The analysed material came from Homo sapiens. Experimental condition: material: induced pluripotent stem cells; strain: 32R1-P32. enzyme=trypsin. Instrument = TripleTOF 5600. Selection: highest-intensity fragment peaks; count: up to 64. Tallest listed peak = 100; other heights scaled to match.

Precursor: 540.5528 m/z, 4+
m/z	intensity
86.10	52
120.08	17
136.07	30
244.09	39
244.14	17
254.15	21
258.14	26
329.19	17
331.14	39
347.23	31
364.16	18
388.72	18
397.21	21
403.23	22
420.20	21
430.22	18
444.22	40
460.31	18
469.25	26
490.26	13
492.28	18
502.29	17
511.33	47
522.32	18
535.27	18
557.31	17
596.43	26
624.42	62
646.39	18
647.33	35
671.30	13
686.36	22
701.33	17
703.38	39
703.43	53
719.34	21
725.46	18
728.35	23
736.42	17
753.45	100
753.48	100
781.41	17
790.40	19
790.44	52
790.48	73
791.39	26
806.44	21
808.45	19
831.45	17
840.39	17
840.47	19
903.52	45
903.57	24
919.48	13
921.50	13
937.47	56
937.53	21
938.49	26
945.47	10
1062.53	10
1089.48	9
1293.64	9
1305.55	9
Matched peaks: y3+ +IDR at 403.23, y4+ +V at 502.29, y8++ at 469.25, y12+ at 1293.64, y12++ at 647.33, b5+ at 511.33, b6+ +L at 624.42, b7+ +E at 753.48, y8-H2O+ at 919.48, int GAD at 244.09, int ADLP at 397.21, Imm-L/I at 86.10
Proposed peptide: RIAVALEIGADLPSNHVIDR
Estimated confidence: 90%
Close rivals: nothing close
Modified residues: none | Elemental formula: C94H159N29O29 | Precursor mass error: -1.7 ppm | Backbone bonds with an ion: 7 of 19 | Protein match: Protein arginine N-methyltransferase 5 (PRMT5, O14744) | Organism: Homo sapiens